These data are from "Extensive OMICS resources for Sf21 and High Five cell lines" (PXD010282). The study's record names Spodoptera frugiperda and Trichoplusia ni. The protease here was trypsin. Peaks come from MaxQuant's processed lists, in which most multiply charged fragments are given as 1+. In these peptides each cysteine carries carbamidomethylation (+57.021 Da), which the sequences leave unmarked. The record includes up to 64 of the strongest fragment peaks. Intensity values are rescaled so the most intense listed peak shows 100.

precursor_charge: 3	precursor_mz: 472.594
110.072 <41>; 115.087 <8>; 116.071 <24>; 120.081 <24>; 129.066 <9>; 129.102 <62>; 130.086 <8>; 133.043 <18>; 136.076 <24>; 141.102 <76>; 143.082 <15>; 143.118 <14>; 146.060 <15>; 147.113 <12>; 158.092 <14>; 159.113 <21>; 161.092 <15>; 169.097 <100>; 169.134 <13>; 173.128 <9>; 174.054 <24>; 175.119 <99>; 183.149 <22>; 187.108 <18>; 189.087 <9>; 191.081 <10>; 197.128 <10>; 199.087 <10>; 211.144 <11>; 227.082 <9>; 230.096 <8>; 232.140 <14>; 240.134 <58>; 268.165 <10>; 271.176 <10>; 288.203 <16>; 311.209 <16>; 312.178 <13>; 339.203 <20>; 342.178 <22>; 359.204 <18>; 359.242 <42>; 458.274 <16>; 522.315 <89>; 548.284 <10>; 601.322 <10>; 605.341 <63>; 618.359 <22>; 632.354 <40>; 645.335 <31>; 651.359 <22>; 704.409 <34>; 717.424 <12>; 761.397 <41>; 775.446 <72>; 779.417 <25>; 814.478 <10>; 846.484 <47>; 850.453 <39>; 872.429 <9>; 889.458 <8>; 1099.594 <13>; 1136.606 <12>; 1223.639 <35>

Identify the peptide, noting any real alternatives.
  STKPLQECLALR | 99%

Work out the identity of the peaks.
| m/z | ion |
|---|---|
| 175.119 | y1 |
| 605.341 | y10-H2O^2+ |
| 359.242 | y3 |
| 761.397 | y6 |
| 632.354 | y5 |
| 1223.639 | b11-H2O |
| 339.203 | int PLQ |
| 133.043 | Imm-C(cam) |
| 288.203 | y2 |
| 161.092 | a2 |
| 158.092 | y1-NH3 |
| 1099.594 | y9 |
| 271.176 | y2-NH3 |
| 872.429 | y7-NH3 |
| 189.087 | b2 |
| 889.458 | y7 |

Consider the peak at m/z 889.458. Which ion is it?
It is y7 at m/z 889.458: the last 7 residues (QECLALR), charge 1+.

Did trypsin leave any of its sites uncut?
No missed cleavages.